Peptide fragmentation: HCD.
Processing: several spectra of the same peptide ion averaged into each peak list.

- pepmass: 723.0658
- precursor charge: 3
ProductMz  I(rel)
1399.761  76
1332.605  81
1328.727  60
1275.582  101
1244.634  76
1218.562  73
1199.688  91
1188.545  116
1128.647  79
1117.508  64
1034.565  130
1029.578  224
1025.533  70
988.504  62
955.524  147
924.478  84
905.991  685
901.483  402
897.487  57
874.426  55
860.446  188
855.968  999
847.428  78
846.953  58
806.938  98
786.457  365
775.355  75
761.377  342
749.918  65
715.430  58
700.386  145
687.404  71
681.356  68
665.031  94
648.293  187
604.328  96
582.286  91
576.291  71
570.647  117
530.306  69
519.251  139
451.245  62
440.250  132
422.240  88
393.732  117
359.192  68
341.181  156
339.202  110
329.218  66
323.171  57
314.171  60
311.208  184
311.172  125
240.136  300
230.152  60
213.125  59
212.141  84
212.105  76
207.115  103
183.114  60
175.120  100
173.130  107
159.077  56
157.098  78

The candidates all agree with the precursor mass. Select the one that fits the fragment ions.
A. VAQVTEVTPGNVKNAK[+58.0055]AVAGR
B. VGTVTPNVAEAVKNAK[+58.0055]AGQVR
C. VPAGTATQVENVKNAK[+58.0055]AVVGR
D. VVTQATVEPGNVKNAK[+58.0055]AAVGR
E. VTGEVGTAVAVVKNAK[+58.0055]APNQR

B - VGTVTPNVAEAVKNAK[+58.0055]AGQVR.

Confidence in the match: near certain, 99%
Marked peaks: 175.12 [y1], 530.31 [y5], 901.48 [y8], 451.25 [y8++], 1029.58 [y9], 1128.65 [y10], 1199.69 [y11], 1328.73 [y12], 1399.76 [y13], 700.39 [y13++], 749.92 [y14++], 806.94 [y15++], 905.99 [y17++], 955.52 [y18++], 1034.57 [y20++], 157.10 [b2], 846.95 [y16-NH3++], 240.14 [b3-H2O], 339.20 [b4-H2O], 440.25 [b5-H2O], 230.15 [a3], 311.17 [int PNV], 359.19 [int GTVT], 582.29 [int PNVAEA]